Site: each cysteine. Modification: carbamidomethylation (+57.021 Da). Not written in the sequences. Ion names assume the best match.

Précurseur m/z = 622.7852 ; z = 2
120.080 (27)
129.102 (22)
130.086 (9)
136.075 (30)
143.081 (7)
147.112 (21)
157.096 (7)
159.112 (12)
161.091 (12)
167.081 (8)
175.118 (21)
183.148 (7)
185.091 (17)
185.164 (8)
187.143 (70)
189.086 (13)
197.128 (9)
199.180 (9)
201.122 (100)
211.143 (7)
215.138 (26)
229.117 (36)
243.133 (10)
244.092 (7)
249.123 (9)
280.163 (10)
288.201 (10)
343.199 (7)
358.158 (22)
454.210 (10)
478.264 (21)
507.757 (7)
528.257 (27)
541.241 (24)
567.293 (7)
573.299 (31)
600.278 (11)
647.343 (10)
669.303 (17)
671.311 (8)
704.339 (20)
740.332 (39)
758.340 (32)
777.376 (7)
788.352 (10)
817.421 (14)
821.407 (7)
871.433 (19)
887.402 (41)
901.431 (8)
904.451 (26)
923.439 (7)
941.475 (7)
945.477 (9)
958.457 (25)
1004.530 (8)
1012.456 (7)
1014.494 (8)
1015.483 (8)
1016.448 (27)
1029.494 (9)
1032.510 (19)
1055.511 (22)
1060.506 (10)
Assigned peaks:
120.080  F immonium
129.102  y1-H2O
130.086  y1-NH3
147.112  y1
201.122  a2
229.117  b2
358.158  b3
454.210  y3
541.241  y4
669.303  y5
740.332  y6
887.402  y7
1016.448  y8
Proposed peptide: DLEFAQSCFK
How sure: 0.99
Theoretical neutral mass: 1243.5543 Da | Precursor error: +1.2 ppm | Matched intensity: 35% | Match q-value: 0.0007 | Organism: Caenorhabditis elegans | Stretches of unproven order: D1-L2, C8-F9

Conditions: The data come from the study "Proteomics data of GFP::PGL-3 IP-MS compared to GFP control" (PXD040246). Source species: Caenorhabditis elegans. Conditions of this sample: material: embryos; treatment: heat stress (26 °C); extract: GFP-Trap immunoprecipitation. Proteolysis was carried out with trypsin. The instrument in this experiment was Orbitrap Exploris 480; ions were fragmented by HCD.